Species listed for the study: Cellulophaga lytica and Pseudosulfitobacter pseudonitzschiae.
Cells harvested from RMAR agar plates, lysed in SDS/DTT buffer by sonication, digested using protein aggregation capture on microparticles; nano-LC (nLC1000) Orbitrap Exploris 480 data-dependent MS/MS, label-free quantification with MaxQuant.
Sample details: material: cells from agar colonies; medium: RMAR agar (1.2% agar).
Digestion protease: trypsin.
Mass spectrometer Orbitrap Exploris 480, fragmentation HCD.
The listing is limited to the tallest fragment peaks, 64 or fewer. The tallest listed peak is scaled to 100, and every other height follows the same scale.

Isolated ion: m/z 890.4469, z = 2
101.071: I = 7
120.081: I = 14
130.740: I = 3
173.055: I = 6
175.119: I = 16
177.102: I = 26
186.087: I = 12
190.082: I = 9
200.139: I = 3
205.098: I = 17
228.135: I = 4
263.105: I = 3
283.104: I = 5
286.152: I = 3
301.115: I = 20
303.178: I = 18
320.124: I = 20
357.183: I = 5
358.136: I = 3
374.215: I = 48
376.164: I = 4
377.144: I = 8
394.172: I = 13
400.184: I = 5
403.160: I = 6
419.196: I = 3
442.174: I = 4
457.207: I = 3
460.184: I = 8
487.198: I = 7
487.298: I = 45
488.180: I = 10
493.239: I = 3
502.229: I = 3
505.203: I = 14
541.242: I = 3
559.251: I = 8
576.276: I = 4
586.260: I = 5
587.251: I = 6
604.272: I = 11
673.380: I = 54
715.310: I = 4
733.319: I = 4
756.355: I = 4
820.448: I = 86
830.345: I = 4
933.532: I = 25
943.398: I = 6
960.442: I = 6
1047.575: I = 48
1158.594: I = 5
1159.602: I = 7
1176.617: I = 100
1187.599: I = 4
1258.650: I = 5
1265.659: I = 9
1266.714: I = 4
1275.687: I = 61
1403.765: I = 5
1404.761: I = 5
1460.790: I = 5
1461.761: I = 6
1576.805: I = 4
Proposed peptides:
#1 GFDGQVENIFWLAQR	very strong, 99%
Precursor mass error: +2.9 ppm
Explained intensity: 83%
Backbone bonds with an ion: 13 of 14
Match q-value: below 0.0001
Observed mass: 1778.879 Da
Assignments:
- y1, 175.119
- y2, 303.178
- y3, 374.215
- y4, 487.298
- y5, 673.380
- y6, 820.448
- y7, 933.532
- y8, 1047.575
- y9, 1176.617
- y10, 1275.687
- b2, 205.098
- b3, 320.124
- b4, 377.144
- b5, 505.203
- b6, 604.272
- b7, 733.319
- b9, 960.442
- y2-NH3, 286.152
- y10-NH3, 1258.650
- b5-H2O, 487.198
- b5-NH3, 488.180
- b6-H2O, 586.260
- b6-NH3, 587.251
- b7-H2O, 715.310
- a2, 177.102
- a6, 576.276
- internal DG, 173.055
- internal GQ, 186.087
- internal QV-CO, 200.139
- internal QV, 228.135
- internal FD, 263.105
- internal DGQ, 301.115
- internal DGQV, 400.184
- Q immonium, 101.071
- F immonium, 120.081